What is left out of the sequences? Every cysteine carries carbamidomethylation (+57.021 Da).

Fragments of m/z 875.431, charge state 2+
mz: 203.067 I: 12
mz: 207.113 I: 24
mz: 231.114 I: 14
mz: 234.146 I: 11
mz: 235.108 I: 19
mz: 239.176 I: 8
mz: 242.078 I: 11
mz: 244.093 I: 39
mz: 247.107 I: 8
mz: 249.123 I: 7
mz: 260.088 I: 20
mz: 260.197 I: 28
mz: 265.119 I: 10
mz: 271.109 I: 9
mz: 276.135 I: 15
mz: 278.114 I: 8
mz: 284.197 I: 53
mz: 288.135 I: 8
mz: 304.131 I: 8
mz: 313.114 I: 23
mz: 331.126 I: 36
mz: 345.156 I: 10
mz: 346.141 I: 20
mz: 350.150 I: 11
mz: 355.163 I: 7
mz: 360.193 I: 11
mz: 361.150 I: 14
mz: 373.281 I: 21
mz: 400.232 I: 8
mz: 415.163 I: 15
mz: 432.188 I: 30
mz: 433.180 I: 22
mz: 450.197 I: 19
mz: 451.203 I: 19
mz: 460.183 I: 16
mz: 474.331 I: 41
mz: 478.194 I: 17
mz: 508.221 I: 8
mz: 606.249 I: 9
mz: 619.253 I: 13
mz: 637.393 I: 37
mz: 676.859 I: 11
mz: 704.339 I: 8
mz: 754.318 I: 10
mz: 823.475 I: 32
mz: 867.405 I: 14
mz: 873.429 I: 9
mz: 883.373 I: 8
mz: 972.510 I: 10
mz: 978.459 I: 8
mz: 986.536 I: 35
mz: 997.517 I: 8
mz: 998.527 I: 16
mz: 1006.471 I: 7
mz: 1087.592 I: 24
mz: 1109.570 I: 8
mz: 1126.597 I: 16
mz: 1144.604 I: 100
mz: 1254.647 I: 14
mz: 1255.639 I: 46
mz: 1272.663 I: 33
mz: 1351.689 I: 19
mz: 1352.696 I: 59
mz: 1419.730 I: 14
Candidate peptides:
1. AGDSFQGTYWYTLLK: 99%
Calculated monoisotopic mass: 1748.8410 Da | Matched intensity: 60% | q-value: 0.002 | Order not fixed by the main ion series: A1-D3, L14-K15
Assignments: [(203.067, "internal-DS"), (207.113, "internal-SF-CO"), (235.108, "internal-SF"), (242.078, "internal-GDS-H2O"), (244.093, "b3"), (247.107, "internal-TY-H2O"), (260.088, "internal-GDS"), (260.197, "y2"), (265.119, "internal-TY"), (276.135, "internal-FQ"), (313.114, "b4-H2O"), (331.126, "b4"), (350.150, "internal-YW"), (373.281, "y3"), (450.197, "a5"), (460.183, "b5-H2O"), (474.331, "y4"), (478.194, "b5"), (508.221, "internal-GTYW"), (606.249, "b6"), (637.393, "y5"), (823.475, "y6"), (986.536, "y7"), (1087.592, "y8"), (1126.597, "y9-H2O"), (1144.604, "y9"), (1254.647, "y10-H2O"), (1255.639, "y10-NH3"), (1272.663, "y10"), (1419.730, "y11")]

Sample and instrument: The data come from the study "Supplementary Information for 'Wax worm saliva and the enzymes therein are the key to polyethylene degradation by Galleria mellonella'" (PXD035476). The biological material was derived from Galleria mellonella. Sample details: material: saliva; time: larva; medium: beeswax. Enzyme used for proteolysis: trypsin. Source instrument: Q Exactive HF.